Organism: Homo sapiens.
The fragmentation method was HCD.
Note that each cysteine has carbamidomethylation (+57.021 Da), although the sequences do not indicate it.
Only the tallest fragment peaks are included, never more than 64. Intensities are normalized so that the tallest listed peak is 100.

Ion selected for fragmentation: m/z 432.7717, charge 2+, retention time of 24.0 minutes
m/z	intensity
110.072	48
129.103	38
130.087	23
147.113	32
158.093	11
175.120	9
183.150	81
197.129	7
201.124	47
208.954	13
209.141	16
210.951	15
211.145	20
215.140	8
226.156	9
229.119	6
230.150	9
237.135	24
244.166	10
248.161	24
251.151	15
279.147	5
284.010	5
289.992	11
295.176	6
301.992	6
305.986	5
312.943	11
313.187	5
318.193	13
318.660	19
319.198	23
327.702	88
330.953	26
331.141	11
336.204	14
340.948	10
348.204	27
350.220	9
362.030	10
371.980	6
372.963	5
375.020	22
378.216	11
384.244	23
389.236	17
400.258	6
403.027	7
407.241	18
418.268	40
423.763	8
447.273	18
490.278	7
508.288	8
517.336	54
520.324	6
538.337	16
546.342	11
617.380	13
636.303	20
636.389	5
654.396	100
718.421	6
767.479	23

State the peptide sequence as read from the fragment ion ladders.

The 2+ precursor at m/z 432.7717 corresponds to a neutral mass of 863.529 Da.

With water plus a proton (19.018) as the starting point, the y ladder from the C-terminus reads:
y1 147.113: +128.095 = K
y2 248.161: +101.048 = T
y3 319.198: +71.037 = A
y4 418.268: +99.070 = V
y5 517.336: +99.068 = V
y6 654.396: +137.060 = H
y7 767.479: +113.083 = L/I
The whole peptide (MH+) lies 97.06 above the last y ion, matching P

b-ion ladder, read starting at the N-terminus, from a single proton (1.007):
b2 211.145: +210.138 = possibly L/I + P (order not shown)
b3 348.204: +137.059 = H
b4 447.273: +99.069 = V
b5 546.342: +99.069 = V
b6 617.380: +71.038 = A
b7 718.421: +101.041 = T
Between the last b ion and the whole peptide (MH+ - H2O): 128.10 = K

Match = PLHVVATK, mass (calc.) = 863.523 Da. Caveat: nothing in these steps tells L from I.

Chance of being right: 99%
Peak identities: 110.072 immonium H, 129.103 y1-H2O, 130.087 y1-NH3, 147.113 y1, 183.150 a2, 201.124 y4-NH3(2+), 209.141 HV-CO internal, 211.145 b2, 230.150 y2-H2O, 237.135 HV internal, 248.161 y2, 251.151 LH internal, 319.198 y3, 327.702 y6(2+), 336.204 HVV internal, 348.204 b3, 350.220 LHV internal, 384.244 y7(2+), 400.258 y4-H2O, 407.241 HVVA internal, 418.268 y4, 423.763 precursor-H2O(2+), 447.273 b4, 517.336 y5, 546.342 b5, 617.380 b6, 636.389 y6-H2O, 654.396 y6, 718.421 b7, 767.479 y7